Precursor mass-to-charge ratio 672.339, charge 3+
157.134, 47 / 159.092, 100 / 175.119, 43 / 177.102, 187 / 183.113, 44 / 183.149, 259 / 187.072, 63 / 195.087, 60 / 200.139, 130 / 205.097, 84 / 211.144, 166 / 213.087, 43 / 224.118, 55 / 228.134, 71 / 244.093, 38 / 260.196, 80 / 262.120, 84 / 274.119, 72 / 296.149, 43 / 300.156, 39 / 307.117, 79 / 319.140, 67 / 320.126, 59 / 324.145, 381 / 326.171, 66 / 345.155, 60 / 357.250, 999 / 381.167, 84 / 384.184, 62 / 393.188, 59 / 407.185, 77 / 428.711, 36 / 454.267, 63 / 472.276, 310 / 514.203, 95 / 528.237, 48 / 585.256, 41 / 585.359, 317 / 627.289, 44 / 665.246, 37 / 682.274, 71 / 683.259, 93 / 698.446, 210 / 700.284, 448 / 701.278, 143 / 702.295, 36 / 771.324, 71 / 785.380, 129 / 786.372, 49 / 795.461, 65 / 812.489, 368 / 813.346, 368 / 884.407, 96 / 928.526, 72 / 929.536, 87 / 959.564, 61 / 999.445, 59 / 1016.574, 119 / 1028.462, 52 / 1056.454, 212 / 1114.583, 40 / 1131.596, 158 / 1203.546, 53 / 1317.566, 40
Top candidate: WHGFGDLADGFNLLDPIK
Match probability: 99%
Explained intensity: 76%
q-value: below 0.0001
Protein: Arginine/lysine/ornithine decarboxylase (ldcC, Q1LJP9)
Organism: Cupriavidus metallidurans
Observed mass: 2013.995 Da
Labelled peaks: 260.196 = y2, 357.250 = y3, 472.276 = y4, 585.359 = y5, 698.446 = y6, 812.489 = y7, 959.564 = y8, 1016.574 = y9, 1131.596 = y10, 324.145 = b2, 381.167 = b3, 528.237 = b4, 585.256 = b5, 700.284 = b6, 407.185 = b7^2, 884.407 = b8, 999.445 = b9, 1056.454 = b10, 1317.566 = b12, 454.267 = y4-H2O, 795.461 = y7-NH3, 1114.583 = y10-NH3, 682.274 = b6-H2O, 296.149 = a2, 1028.462 = a10, 177.102 = internal GF-CO, 183.149 = internal PI-CO, 187.072 = internal AD, 195.087 = internal HG, 200.139 = internal NL-CO, 205.097 = internal GF, 211.144 = internal PI, 213.087 = internal DP, 228.134 = internal NL, 244.093 = internal ADG, 262.120 = internal FN, 300.156 = internal DLA, 319.140 = internal GFN, 320.126 = internal FGD, 326.171 = internal LDP, 159.092 = imm W

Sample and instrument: The sample was prepared from Cupriavidus metallidurans CH34. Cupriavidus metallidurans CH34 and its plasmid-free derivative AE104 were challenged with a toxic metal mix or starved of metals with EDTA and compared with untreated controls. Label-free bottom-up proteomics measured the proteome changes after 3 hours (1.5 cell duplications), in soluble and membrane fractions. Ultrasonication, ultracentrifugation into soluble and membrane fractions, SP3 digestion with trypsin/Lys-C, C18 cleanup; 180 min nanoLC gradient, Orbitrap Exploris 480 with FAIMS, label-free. Recorded for this sample: medium: Tris-buffered mineral salt medium with sodium gluconate. Protein cleavage by trypsin. Instrument: Orbitrap Exploris 480; fragmentation: HCD.